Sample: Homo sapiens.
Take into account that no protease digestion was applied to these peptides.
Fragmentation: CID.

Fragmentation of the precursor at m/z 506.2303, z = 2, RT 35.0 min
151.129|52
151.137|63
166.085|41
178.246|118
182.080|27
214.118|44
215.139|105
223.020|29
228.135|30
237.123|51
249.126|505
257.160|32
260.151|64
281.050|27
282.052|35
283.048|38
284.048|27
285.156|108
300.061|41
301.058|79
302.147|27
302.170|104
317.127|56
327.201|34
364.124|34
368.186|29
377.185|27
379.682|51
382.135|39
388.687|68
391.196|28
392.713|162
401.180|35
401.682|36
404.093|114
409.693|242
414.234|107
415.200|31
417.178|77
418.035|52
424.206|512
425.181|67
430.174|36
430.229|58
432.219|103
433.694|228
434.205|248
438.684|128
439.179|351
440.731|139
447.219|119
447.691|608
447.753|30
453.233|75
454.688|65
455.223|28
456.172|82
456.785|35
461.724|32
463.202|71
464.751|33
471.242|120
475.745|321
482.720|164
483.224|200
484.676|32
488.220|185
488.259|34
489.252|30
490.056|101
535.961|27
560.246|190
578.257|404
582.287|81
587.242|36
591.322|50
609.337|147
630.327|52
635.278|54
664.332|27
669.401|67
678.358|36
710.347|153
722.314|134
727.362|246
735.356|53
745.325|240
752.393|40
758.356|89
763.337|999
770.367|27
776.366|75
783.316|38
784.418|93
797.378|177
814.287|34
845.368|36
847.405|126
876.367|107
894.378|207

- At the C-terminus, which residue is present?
  Valine [V].

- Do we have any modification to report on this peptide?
  No, none to report.

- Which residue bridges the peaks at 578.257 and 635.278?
  It works out to 57.021, which fits glycine (G) (residue mass 57.021).

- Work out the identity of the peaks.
  y2 249.126
y3 377.185
y4 434.205
y6 630.327
b3 382.135
b5 578.257
b6 635.278
b7 763.337
b8 894.378
b8(2+) 447.691
y4-NH3 417.178
b3-H2O 364.124
b5-H2O 560.246
b7-H2O 745.325
b8-H2O 876.367
b8-H2O(2+) 438.684
b8-NH3(2+) 439.179
internal VGQ 285.156
internal GQM 317.127

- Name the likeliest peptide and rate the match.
  EHDPVGQMV (confidence 99%)